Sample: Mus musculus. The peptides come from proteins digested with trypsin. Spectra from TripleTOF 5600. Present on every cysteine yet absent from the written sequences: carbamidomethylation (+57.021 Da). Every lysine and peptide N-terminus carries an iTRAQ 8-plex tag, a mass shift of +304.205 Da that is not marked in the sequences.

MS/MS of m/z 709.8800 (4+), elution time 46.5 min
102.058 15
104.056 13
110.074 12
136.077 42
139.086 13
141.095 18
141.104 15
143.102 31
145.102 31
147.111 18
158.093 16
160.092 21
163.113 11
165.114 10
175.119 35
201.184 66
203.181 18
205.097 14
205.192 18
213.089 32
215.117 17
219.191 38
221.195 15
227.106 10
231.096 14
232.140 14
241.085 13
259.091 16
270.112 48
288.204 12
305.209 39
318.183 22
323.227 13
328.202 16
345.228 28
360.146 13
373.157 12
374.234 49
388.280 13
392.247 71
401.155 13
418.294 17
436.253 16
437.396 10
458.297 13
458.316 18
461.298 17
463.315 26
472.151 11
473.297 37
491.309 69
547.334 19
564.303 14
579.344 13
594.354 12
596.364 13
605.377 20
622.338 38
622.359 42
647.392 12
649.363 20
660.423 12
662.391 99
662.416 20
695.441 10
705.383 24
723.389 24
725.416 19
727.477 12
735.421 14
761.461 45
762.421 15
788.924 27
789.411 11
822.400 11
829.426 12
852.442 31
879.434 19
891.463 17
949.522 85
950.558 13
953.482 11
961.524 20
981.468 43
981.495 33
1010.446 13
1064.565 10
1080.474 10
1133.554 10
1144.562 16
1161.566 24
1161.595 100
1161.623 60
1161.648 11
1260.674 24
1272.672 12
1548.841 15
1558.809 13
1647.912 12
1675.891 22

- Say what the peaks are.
  175.119 (y_1 +R); 232.140 (y_2 +G); 345.228 (y_3 +I); 458.316 (y_4 +I); 605.377 (y_5 +F); 662.391 (y_6 +G); 761.461 (y_7 +V); 949.522 (y_9 +GM); 1064.565 (y_10 +D); 1161.595 (y_11 +P); 1260.674 (y_12 +V); 705.383 (y_16(3+)); 392.247 (b_1 +S); 491.309 (b_2 +V); 622.359 (b_3 +M); 723.389 (b_4 +T); 852.442 (b_5 +E); 981.495 (b_6 +E); 1144.562 (b_7 +Y); 788.924 (b_8(2+) +K); 1675.891 (b_9 +V); 158.093 (y_1-17); 215.117 (y_2-17); 328.202 (y_3-17); 622.338 (y_12-17(2+)); 473.297 (b_2-18); 1558.809 (b_8-18); 463.315 (a_2); 594.354 (a_3); 1647.912 (a_9); 205.097 (internal GF); 231.096 (internal TE); 259.091 (internal EE); 318.183 (internal GFI); 695.441 (internal YKV); 725.416 (internal EYK); 104.056 (immonium M); 136.077 (immonium Y); 305.209 (intact tag)

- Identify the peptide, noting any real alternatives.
  #1 SVMTEEYKVPDGMVGFIIGR: 99%

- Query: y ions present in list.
  y1, y2, y3, y4, y5, y6, y7, y9, y10, y11, y12 and y16.

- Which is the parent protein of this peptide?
  Far upstream element-binding protein 1 (Fubp1, Q91WJ8), residues 95 to 114.

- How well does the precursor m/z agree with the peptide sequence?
  The mass error is -7.6 ppm, as the calculated m/z is 709.8854.

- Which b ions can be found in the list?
  b1, b2, b3, b4, b5, b6, b7, b8 and b9.